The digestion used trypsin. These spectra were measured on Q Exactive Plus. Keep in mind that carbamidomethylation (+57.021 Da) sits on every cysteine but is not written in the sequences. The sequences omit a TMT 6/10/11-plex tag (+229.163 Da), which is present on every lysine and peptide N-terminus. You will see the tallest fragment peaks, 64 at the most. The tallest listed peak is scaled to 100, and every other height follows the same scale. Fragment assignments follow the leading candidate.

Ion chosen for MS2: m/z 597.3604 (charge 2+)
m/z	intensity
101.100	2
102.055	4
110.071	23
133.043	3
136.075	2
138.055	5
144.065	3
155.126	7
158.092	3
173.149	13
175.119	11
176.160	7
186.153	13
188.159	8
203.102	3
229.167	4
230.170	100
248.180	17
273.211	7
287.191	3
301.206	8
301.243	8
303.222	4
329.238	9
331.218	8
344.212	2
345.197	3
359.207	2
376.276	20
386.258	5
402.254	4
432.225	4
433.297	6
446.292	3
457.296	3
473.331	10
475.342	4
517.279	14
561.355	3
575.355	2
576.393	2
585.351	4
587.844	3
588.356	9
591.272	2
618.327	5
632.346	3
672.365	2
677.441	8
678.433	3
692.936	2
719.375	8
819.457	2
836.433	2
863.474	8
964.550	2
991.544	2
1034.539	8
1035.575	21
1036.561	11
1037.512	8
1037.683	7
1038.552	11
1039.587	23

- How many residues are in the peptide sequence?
  7 residues long.

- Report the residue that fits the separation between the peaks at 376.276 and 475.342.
  Measured gap 99.066 versus residue mass 99.068: a match to valine (V).

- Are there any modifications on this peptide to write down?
  Negative.

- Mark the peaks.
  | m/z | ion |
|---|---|
| 230.170 | intact tag |
| 303.222 | a1 |
| 331.218 | b1 |
| 376.276 | y1 |
| 402.254 | b2 |
| 475.342 | y2 |
| 517.279 | b3 |
| 576.393 | y3 |
| 588.356 | p-H2O(2+) |
| 618.327 | b4 |
| 677.441 | y4 |
| 719.375 | b5 |

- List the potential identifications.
    TADTTVK | 0.99